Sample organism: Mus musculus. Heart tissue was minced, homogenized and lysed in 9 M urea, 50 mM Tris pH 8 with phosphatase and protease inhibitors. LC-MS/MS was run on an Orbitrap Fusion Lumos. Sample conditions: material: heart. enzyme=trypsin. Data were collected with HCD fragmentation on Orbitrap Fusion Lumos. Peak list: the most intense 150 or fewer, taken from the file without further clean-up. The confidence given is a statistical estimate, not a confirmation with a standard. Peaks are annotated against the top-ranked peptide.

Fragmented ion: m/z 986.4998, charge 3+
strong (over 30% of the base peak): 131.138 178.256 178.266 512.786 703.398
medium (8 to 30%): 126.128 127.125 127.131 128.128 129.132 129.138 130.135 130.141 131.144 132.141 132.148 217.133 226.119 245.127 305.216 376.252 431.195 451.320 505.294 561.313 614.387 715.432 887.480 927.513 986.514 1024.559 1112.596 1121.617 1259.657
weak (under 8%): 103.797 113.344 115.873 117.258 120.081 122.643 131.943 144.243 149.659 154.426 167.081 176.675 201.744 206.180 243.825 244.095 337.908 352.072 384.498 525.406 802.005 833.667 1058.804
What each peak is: F immonium (120.081) | tag reporter (126.128) | tag reporter (127.125) | tag reporter (127.131) | tag reporter (128.128) | tag reporter (129.132) | tag reporter (129.138) | tag reporter (130.135) | tag reporter (130.141) | tag reporter (131.138) | tag reporter (131.144) | tag reporter (132.141) | tag reporter (132.148) | internal FP-CO (217.133) | internal PQ (226.119) | internal FP (245.127) | tag ion (305.216) | b1 (376.252) | internal PFAD (431.195) | y1 (451.320) | b2 (505.294) | y6²⁺ (512.786) | y7²⁺ (561.313) | y2 (614.387) | b4 (703.398) | y3 (715.432) | b6 (887.480) | y5 (927.513) | y6 (1024.559) | b8 (1112.596) | y7 (1121.617) | b9 (1259.657)
Shortlist:
  [+304.2071]-AEPTPSPQFPFADM[+15.9949]PPPDTYK[+304.2071] [99%]
Mods: a TMTpro tag on the N-terminus, oxidation on M14 and a TMTpro tag on K21
Calculated mass: 2956.4814 Da
Bond coverage: 12 of 20
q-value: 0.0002
Protein: Titin (Ttn, A2ASS6)
Residues: 874-894
Organism: Mus musculus
Precursor neutral mass: 2956.478 Da